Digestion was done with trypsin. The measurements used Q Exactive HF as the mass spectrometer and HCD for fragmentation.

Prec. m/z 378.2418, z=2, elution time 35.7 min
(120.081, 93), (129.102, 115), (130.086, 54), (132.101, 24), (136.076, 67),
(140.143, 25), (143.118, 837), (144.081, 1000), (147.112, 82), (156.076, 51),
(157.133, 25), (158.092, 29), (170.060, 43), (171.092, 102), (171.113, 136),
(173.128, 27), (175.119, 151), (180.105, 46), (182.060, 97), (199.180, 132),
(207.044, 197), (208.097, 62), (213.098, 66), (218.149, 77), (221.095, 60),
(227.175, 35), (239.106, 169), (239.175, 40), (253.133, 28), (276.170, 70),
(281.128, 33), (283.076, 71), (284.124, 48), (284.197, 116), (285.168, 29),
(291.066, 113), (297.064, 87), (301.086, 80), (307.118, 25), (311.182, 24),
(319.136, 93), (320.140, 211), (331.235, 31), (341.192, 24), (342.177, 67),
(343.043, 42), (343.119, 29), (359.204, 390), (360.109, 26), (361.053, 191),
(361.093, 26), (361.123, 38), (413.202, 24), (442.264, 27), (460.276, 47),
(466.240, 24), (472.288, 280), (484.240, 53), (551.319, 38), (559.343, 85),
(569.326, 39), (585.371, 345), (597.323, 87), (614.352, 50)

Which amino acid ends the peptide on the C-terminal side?
R, that is, arginine.

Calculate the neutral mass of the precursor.
Multiplying (m/z − 1.00728) by 2 gives a neutral mass of 754.469 Da.

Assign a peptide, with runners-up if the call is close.
#1 GLLLPSR | fairly high

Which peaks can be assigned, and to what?
175.12 is y1+ | 359.20 is y3+ | 472.29 is y4+ | 585.37 is y5+ | 171.11 is b2+ | 284.20 is b3+ | 158.09 is y1-NH3+ | 341.19 is y3-H2O+ | 342.18 is y3-NH3+ | 143.12 is a2+

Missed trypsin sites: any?
Missed sites: 0.

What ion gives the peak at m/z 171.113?
The identity of the m/z 171.113 peak is b2+: the first 2 residues (GL), charge 1+.

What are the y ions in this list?
y1, y3, y4 and y5.